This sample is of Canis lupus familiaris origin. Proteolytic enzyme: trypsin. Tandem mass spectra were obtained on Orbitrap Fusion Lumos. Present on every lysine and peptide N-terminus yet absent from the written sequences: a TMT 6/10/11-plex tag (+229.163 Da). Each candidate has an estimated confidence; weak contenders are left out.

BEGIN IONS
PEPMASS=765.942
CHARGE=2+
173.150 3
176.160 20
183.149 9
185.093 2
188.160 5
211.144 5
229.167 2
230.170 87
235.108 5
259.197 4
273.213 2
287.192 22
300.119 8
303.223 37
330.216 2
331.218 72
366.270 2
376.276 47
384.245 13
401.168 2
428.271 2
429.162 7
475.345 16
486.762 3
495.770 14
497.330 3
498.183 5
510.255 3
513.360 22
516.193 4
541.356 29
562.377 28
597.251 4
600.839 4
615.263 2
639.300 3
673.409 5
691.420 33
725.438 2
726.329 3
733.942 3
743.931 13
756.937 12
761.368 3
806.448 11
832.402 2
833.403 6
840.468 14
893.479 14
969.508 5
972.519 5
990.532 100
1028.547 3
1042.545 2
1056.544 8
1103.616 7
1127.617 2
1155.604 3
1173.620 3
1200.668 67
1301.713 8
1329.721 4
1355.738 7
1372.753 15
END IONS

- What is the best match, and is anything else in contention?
  1. TPLPSDESVK (prob. 0.99)

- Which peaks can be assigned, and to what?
  PL-28 internal (183.149); PS internal (185.093); PL internal (211.144); intact tag (230.170); PSD internal (300.119); a_1 (303.223); b_1 (331.218); y_1 (376.276); b_2 (428.271); PSDE internal (429.162); y_2 (475.345); y_7-18(2+) (486.762); y_7(2+) (495.770); PLPSD internal (510.255); a_3 (513.360); PSDES internal (516.193); b_3 (541.356); y_3 (562.377); y_9(2+) (600.839); PSDESV internal (615.263); PLPSDE internal (639.300); y_4-18 (673.409); y_4 (691.420); b_5 (725.438); parent-18(2+) (756.937); y_5 (806.448); b_6 (840.468); y_6 (893.479); b_7 (969.508); y_7-18 (972.519); y_7 (990.532); a_8 (1028.547); b_8 (1056.544); y_8 (1103.616); a_9 (1127.617); b_9 (1155.604); y_9 (1200.668)

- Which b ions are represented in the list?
  b1, b2, b3, b5, b6, b7, b8 and b9.

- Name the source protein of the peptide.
  Protein sel-1 homolog 1 (SEL1L, A0A8I3N222), residues 37 to 46; the same sequence is also encoded elsewhere (other genes: 5).

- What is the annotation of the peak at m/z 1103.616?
  m/z 1103.616 is y_8: the last 8 residues (LPSDESVK), charge 1+.